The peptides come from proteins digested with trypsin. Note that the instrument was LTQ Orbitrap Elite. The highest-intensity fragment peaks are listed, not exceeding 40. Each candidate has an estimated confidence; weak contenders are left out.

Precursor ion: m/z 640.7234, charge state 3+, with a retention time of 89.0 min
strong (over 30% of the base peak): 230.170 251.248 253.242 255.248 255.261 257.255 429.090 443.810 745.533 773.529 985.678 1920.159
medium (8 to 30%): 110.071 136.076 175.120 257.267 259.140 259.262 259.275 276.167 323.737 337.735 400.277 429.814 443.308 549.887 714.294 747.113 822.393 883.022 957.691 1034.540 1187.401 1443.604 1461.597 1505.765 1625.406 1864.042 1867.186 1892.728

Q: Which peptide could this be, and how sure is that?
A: [+229.1629]-K[+229.1629]SVLVIGTTGTETR
ID confidence: very strong, 99%

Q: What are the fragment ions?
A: 175.120 = y1; 230.170 = intact tag; 259.140 = y2-NH3; 276.167 = y2; 337.735 = b2^2; 443.810 = b4^2; 549.887 = b6^2; 745.533 = a3; 773.529 = b3; 822.393 = y8; 957.691 = a5; 985.678 = b5; 1034.540 = y10; 1920.159 = prec

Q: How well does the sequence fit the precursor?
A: Theoretical m/z 640.7225; mass error +1.4 ppm.

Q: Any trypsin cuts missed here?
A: 1 left uncut: after K1.

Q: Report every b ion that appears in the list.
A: b2, b3, b4, b5 and b6.